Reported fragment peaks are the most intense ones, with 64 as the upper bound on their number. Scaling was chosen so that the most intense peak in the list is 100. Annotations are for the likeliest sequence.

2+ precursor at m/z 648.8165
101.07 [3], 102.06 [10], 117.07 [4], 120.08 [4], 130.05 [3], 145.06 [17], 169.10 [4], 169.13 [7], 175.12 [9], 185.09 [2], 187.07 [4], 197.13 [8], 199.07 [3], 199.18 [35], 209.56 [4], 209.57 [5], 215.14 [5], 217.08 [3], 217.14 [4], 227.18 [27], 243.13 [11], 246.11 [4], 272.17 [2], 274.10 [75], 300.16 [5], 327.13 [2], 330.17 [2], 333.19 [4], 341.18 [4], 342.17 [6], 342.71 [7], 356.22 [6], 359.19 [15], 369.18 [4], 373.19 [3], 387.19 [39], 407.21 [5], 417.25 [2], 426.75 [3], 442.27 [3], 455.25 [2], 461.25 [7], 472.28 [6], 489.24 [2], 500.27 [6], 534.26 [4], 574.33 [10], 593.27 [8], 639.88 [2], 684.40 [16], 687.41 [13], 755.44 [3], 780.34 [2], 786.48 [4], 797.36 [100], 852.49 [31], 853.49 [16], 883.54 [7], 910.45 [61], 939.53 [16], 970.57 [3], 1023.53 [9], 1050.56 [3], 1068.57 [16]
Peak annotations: y1 175.12, y3 407.21, y5 593.27, y7 797.36, y8 910.45, y9 1023.53, b2 145.06, b3 274.10, b4 387.19, b5 500.27, y7-NH3 780.34, b4-H2O 369.18, a2 117.07, a3 246.11, a4 359.19, a5 472.28, int. GE 187.07, int. II-CO 199.18, int. EI-CO 215.14, int. II 227.18, int. EI 243.13, int. GEI 300.16, int. EII 356.22, imm. E 102.06, imm. F 120.08
Rank 1: SGEIIFGGETMR
Match probability: 0.99
Modifications: none | Elemental formula: C55H89N15O19S | Calculated monoisotopic mass: 1295.6180 Da | Matched intensity: 66% | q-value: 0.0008 | Source protein: Photosystem II CP43 reaction center protein (psbC, P09193) | Species: Synechocystis sp. | Precursor neutral mass: 1295.618 Da | Order taken from the database: S1-G2, F6-G7, G8-E9, T10-M11

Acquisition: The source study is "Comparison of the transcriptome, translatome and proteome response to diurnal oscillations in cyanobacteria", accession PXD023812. Taxon: Synechocystis sp. PCC 6803 substr. GT-I. Experimental condition: strain: PCC 6803 substrain GT-I; material: cells; medium: BG-11; setting: turbidostat photobioreactor, artificial day-night light regime, 7% CO2. Peptides were produced with trypsin as the protease. Setup: Q Exactive HF, HCD.